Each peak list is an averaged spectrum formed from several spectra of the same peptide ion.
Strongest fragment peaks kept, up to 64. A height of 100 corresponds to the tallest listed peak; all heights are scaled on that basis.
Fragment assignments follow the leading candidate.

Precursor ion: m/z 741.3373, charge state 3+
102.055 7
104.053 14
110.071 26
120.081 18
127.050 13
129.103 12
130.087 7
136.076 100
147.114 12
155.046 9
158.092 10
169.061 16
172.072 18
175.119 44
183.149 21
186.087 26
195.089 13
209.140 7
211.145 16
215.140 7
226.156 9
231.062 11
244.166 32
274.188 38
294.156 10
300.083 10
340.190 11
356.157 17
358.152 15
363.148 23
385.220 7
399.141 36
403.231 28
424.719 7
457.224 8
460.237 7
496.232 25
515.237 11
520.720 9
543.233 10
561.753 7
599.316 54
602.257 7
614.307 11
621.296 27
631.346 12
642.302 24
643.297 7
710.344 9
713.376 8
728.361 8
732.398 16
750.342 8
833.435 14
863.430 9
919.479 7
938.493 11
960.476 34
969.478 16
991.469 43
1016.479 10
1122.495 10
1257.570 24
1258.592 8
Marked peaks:
102.06 imm. E
136.08 imm. Y
155.05 b(2)-17
158.09 y(1)-17
172.07 b(2)
175.12 y(1)
274.19 y(2)
385.22 y(3)-18
403.23 y(3)
457.22 internal-LDEV
614.31 y(5)-17
631.35 y(5)
713.38 y(13)^2
732.40 y(6)
833.44 y(7)
Sequence: GNSGNTLDLGTYGTTTLDEVR, carrying a potassium ion in place of a proton (+37.956 Da) at an undetermined site 90%
Organism: Escherichia coli

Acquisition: Organism(s): Escherichia coli. Peptide fragmentation: HCD.